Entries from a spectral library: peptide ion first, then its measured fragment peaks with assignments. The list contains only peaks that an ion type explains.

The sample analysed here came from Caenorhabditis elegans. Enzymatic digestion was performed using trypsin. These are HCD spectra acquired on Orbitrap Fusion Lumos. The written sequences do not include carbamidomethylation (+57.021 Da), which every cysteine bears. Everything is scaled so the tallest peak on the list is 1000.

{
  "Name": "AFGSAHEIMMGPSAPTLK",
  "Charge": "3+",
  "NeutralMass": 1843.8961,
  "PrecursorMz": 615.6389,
  "mz": [120.0807, 129.1027, 130.0868, 155.0825, 191.1181, 215.1398, 217.1359, 219.1144, 245.1313, 357.2139, 458.3007, 529.3367, 571.2554, 672.3129, 700.3045, 713.4207, 770.4437, 785.4022, 813.3992, 887.4521, 901.4874, 944.4315, 1032.5228, 1132.4912],
  "relInt": [551, 288, 219, 159, 730, 252, 202, 249, 197, 639, 965, 288, 207, 200, 429, 1000, 976, 204, 638, 291, 420, 675, 271, 253],
  "ion": ["Imm-F", "y1-H2O", "y1-NH3", "internal GP", "a2", "internal TL", "internal IM-CO", "b2", "internal IM", "y7++", "y4", "y5", "b6", "a7", "b7", "y7", "y8", "y15++", "b8", "y17++", "y9", "b9", "y10", "b11"]
}
P(correct): 0.99

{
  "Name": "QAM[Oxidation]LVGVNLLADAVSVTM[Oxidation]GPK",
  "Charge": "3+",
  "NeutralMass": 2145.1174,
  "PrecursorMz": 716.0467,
  "mz": [201.1234, 244.1668, 271.1420, 300.1549, 301.1883, 330.1145, 347.1403, 384.2270, 443.1978, 448.2224, 460.2298, 485.2734, 549.2742, 559.2952, 584.3460, 616.3114, 648.3401, 671.3767, 698.3513, 735.3737, 770.4430, 811.4161, 829.4294, 834.4406, 841.4872, 905.4749, 924.5007, 925.4918, 942.5110, 956.5082, 1020.5071, 1027.5469, 1091.5436, 1204.6277],
  "relInt": [214, 85, 113, 91, 182, 267, 84, 238, 167, 143, 89, 256, 349, 270, 186, 136, 221, 570, 94, 1000, 342, 246, 712, 587, 110, 264, 170, 338, 486, 334, 448, 402, 535, 109],
  "ion": ["internal VT", "y2", "internal GVN", "internal LAD", "y3", "b3-NH3", "b3", "y4-CH4SO", "b4-NH3", "y4", "b4", "y5-CH4SO", "y5", "b5", "y6-CH4SO", "b6", "y6", "y7-CH4SO", "b7-NH3", "y7", "y8-CH4SO", "b8-H2O", "b8", "y8", "y9-CH4SO", "y9", "b9-H2O", "b9-NH3", "b9", "y10-CH4SO", "y10", "y11-CH4SO", "y11", "y12"]
}
P(correct): 0.99

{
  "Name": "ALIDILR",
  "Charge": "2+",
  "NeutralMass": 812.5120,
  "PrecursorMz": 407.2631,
  "mz": [157.1336, 158.0927, 175.1190, 185.1285, 201.1238, 229.1181, 271.1775, 288.2043, 342.2043, 401.2881, 516.3160, 612.3785, 629.4000],
  "relInt": [628, 21, 240, 148, 38, 74, 96, 48, 90, 436, 394, 44, 1000],
  "ion": ["a2", "y1-NH3", "y1", "b2", "internal ID-CO", "internal ID", "y2-NH3", "y2", "internal LID", "y3", "y4", "y5-NH3", "y5"]
}
P(correct): 0.95

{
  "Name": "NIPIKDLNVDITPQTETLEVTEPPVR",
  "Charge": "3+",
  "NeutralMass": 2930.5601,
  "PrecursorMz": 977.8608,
  "mz": [175.1196, 198.1237, 200.1397, 226.1191, 228.1348, 309.1566, 327.1678, 339.2410, 451.2690, 456.2126, 468.2947, 557.2578, 567.3524, 597.3397, 681.3943, 698.3853, 789.4107, 789.9124, 797.4538, 926.4974, 1007.5915, 1039.5807, 1105.6012, 1122.6169, 1140.6270, 1235.7073, 1251.6621, 1269.6698, 1318.7368, 1319.7310, 1336.7443, 1352.7181, 1370.7188, 1595.8286, 1696.8829],
  "relInt": [54, 41, 317, 223, 71, 71, 144, 65, 144, 72, 1000, 99, 32, 98, 67, 288, 56, 61, 263, 394, 39, 239, 40, 216, 286, 42, 36, 141, 47, 64, 132, 44, 337, 427, 37],
  "ion": ["y1", "internal PQ-CO", "a2", "internal PQ", "b2", "internal TPQ-H2O", "internal TPQ", "internal PIK", "y4-NH3", "internal PQTE", "y4", "internal PQTET", "internal PIKDL", "y5", "b6", "y6", "y14-H2O++", "y14-NH3++", "y7", "y8", "b9", "y9", "b10-NH3", "b10", "y10", "b11", "y11-H2O", "y11", "b12-H2O", "b12-NH3", "b12", "y24++", "y12", "y14", "y15"]
}
P(correct): 0.99

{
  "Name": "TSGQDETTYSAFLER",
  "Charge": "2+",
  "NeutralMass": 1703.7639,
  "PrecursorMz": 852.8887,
  "mz": [120.0815, 136.0767, 161.0927, 175.1195, 186.0900, 189.0875, 228.1005, 417.2475, 564.3185, 635.3561, 722.3871, 885.4507, 986.4957, 1087.5468, 1216.5886, 1331.6162, 1516.7036],
  "relInt": [110, 75, 84, 270, 130, 214, 95, 186, 219, 221, 377, 594, 755, 1000, 527, 869, 96],
  "ion": ["Imm-F", "Imm-Y", "a2", "y1", "internal GQ", "b2", "b3-H2O", "y3", "y4", "y5", "y6", "y7", "y8", "y9", "y10", "y11", "y13"]
}
P(correct): 0.99